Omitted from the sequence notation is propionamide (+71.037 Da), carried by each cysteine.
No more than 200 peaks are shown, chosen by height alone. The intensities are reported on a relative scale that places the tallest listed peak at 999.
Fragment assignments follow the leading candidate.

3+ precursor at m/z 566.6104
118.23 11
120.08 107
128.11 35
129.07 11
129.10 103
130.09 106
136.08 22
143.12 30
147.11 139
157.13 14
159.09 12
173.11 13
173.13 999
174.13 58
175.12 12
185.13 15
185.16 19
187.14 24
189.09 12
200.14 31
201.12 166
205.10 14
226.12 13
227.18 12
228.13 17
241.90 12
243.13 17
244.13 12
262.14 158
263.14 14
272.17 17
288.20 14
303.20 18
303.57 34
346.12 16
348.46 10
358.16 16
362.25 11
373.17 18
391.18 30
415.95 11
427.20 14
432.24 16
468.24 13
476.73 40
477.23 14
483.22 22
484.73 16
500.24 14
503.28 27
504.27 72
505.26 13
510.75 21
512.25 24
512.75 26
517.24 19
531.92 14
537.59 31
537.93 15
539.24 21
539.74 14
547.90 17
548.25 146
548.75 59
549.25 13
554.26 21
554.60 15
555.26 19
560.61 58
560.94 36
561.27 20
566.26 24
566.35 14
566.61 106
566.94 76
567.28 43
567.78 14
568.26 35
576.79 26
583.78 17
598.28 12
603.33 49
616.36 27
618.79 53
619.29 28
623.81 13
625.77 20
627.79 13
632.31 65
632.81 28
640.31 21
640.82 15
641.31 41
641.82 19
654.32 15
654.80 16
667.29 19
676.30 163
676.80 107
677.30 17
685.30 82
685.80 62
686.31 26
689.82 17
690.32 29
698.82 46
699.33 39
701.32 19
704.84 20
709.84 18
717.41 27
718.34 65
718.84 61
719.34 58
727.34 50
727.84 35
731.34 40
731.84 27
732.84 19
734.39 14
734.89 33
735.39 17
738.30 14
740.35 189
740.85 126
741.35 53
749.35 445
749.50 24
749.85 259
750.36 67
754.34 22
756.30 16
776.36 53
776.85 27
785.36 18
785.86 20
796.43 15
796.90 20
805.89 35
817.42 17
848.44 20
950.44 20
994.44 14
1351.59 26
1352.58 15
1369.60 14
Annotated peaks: 147.11 -> y1+ +K, 262.14 -> y2+ +D, 391.18 -> y3+ +E, 504.27 -> y4+ +L, 603.33 -> y5+ +V, 756.30 -> y6+ +D(+37.95), 484.73 -> y8++ +LV, 576.79 -> y10++ +LA, 641.31 -> y11++ +E, 698.82 -> y12++ +D, 749.35 -> y13++ +T, 805.89 -> y14++ +L, 201.12 -> b2+ +SL, 129.10 -> y1-H2O+, 130.09 -> y1-NH3+, 244.13 -> y2-H2O+, 373.17 -> y3-H2O+, 738.30 -> y6-H2O+, 950.44 -> y8-H2O+, 632.31 -> y11-H2O++, 689.82 -> y12-H2O++, 690.32 -> y12-NH3++, 740.35 -> y13-H2O++, 173.13 -> a2+, 560.61 -> precursor-H2O+++, 566.61 -> precursor+++, 157.13 -> internal-LA-CO, 185.13 -> internal-LA, 243.13 -> internal-EL, 346.12 -> internal-TDE, 358.16 -> internal-DEL, 174.13 -> a2+ 13C, 263.14 -> y2+ 13C, 566.94 -> precursor+++ 13C, 567.28 -> precursor+++ 13C2, 641.82 -> y11++ 13C, 699.33 -> y12++ 13C, 740.85 -> y13-H2O++ 13C, 741.35 -> y13-H2O++ 13C2, 749.85 -> y13++ 13C, 750.36 -> y13++ 13C2
Likeliest peptide: SLTDELALVDVLEDK and a calcium ion in place of two protons (+37.947 Da), position not fixed by the fragments - 90%

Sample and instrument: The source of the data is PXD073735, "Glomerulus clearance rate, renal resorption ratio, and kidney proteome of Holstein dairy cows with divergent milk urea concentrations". The sample comes from Bos taurus. Sample conditions: strain: German Holstein; material: kidney cortex and medulla; medium: total mixed ration, 15% crude protein. Proteolytic enzyme: trypsin. Instrument used: Q Exactive HF.